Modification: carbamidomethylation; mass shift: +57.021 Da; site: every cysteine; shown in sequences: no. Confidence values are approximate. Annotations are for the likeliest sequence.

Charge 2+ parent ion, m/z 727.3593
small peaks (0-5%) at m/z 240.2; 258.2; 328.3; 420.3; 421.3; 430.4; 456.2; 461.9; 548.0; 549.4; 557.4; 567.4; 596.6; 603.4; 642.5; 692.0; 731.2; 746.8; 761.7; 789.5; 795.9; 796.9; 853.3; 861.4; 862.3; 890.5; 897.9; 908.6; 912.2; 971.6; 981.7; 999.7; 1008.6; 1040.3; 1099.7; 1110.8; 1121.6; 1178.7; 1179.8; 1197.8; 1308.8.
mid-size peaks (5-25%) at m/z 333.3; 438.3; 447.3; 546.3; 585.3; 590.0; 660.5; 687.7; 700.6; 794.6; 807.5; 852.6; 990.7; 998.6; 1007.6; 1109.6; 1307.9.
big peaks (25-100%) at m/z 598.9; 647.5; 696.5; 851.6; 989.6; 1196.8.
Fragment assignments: 333.3: y2+ +WK, 447.3: y3+ +N, 546.3: y4+ +V, 647.5: y5+ +T, 794.6: y6+ +F, 851.6: y7+ +G, 998.6: y8+ +F, 1099.7: y9+ +T, 1196.8: y10+ +P, 598.9: y10++, 258.2: b2+ +(+27.99)-TQ, 456.2: b4+ +PT, 603.4: b5+ +F, 660.5: b6+ +G, 807.5: b7+ +F, 908.6: b8+ +T, 1007.6: b9+ +V, 1121.6: b10+ +N, 430.4: y3-NH3+, 1178.7: y10-H2O+, 590.0: y10-H2O++, 240.2: b2-H2O+, 438.3: b4-H2O+, 585.3: b5-H2O+, 642.5: b6-H2O+, 789.5: b7-H2O+, 890.5: b8-H2O+, 989.6: b9-H2O+, 852.6: y7+ M+1, 999.7: y8+ M+1, 1008.6: b9+ M+1, 1197.8: y10+ M+1
Best candidate: (+27.99)-TQPTFGFTVNWK (0.85)
Elemental formula: C69H96N16O19
Precursor mass error: +0.2 ppm
Bond coverage: 9 of 11
From protein: Avidin (AVD, P02701)
Organism: Gallus gallus
Precursor neutral mass: 1452.704 Da

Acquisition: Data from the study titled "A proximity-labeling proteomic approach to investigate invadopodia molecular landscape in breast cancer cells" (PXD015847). The sample derives from Homo sapiens. Experimental condition: strain: MDA-MB-231; material: cells; extract: avidin pulldown of biotinylated proteins. The protease used was trypsin. The instrument was LTQ Orbitrap Velos. Expect fragment mass errors of up to 0.5 m/z.